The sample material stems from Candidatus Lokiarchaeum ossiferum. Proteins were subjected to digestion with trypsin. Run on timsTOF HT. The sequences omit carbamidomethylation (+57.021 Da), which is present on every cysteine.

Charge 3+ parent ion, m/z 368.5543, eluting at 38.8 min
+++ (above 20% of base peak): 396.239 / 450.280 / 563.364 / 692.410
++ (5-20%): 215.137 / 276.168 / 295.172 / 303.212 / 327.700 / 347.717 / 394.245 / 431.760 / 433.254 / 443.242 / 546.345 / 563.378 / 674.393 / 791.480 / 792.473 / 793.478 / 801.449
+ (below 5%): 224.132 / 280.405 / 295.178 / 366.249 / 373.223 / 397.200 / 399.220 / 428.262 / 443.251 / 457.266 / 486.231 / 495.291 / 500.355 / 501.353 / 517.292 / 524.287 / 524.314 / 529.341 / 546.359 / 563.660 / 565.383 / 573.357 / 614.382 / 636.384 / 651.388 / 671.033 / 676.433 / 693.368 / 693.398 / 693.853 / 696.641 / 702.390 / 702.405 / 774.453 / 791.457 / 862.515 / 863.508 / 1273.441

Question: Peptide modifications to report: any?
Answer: Negative.

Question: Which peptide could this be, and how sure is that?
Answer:
  QLAVEIFKR | confident

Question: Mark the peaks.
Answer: 692.410: y5; 563.364: y4; 450.280: y3; 396.239: y6++; 303.212: y2; 431.760: y7++; 791.480: y6; 394.245: b4-H2O; 674.393: y5-H2O; 433.254: y3-NH3; 276.168: internal-FK; 546.345: y4-NH3; 801.449: b7; 862.515: y7; 295.178: b3-H2O; 774.453: y6-NH3

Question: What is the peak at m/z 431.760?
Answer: The peak at m/z 431.760 comes from y7++, that is, the last 7 residues (AVEIFKR), charge 2+.

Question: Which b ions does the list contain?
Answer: b7.

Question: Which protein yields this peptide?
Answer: GTP-binding protein (NEF87_002033, A0ABY6HQG9), residues 304 to 312.

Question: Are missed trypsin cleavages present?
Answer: 1 missed: after K8.